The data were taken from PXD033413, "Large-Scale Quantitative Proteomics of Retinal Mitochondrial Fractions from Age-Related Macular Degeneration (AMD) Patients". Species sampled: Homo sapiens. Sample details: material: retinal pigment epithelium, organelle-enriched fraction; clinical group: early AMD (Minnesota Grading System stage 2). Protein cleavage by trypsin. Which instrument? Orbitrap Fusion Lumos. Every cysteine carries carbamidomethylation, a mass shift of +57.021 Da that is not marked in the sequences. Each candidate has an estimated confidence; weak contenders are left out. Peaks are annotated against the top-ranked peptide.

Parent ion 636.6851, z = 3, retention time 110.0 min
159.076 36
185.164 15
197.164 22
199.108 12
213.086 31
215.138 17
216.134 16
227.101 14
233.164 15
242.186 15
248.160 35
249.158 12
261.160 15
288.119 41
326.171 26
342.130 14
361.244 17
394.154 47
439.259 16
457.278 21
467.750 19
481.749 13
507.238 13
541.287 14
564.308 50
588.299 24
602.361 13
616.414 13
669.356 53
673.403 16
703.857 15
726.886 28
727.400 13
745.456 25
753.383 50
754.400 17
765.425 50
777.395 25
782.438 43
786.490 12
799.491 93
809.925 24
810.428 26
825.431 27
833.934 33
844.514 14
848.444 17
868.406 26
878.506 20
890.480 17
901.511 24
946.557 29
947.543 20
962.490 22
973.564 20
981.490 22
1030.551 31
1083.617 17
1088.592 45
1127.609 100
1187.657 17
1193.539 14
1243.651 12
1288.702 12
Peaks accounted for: y2 +TK (248.160), y3 +L (361.244), y7 (799.491), y8 +F (946.557), y9 +H (1083.617), y10 +C (1243.651), y11(2+) +Y (703.857), y12(2+) +F (777.395), y13(2+) +L (833.934), y14(2+) +I (890.480), b2 +KI (242.186), b6 (825.431), b7 +H (962.490), b7(2+) (481.749), int(PDL) (326.171)
Plausible peptides:
1) KILFYCHFPDLLLTK, probability 99%
Molecular formula: C93H142N20O21S; Theoretical neutral mass: 1907.0379 Da; Error: -2.3 ppm; Share of listed intensity explained: 24%; Cleavages seen: 10 of 14; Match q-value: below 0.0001; Protein's organism: Homo sapiens; Stretches of unproven order: P9-L12, T14-K15